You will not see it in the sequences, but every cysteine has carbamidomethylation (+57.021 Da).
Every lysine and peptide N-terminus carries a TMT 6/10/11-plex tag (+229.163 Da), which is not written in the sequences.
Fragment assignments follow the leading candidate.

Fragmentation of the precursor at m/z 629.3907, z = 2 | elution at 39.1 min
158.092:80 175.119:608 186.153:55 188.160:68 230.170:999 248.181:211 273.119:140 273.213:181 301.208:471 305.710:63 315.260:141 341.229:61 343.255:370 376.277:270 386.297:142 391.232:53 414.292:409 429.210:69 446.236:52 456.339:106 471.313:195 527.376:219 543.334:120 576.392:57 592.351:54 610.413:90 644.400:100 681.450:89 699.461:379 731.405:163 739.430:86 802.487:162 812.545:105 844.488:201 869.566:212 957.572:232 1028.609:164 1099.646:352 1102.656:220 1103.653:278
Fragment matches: y1-NH3 (158.092) | y1 (175.119) | cleaved tag (230.170) | y2-NH3 (273.119) | a1 (273.213) | b1 (301.208) | a2 (386.297) | b2 (414.292) | y4-NH3 (429.210) | y4 (446.236) | b3 (527.376) | b4-H2O (610.413) | b5-H2O (681.450) | b5 (699.461) | y7 (731.405) | b6 (812.545) | y8 (844.488) | b7 (869.566) | y9 (957.572)
Plausible peptides: {"AIITALGVDR": "very strong, 99%"}
Modified residues: only the fixed ones | Formula: C53[13C]4H101N14[15N]O16 | Calculated monoisotopic mass: 1256.7655 Da | Precursor error: +1.0 ppm | Backbone bonds with an ion: 7 of 9 | Neutral mass: 1256.767 Da | Residues the ladder does not order: T4-A5, V8-D9

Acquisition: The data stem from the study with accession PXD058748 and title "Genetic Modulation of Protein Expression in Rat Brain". Sample: Rattus norvegicus. The sample: material: whole brain. Protein cleavage by trypsin. Instrument: Orbitrap Fusion (fragmentation by HCD).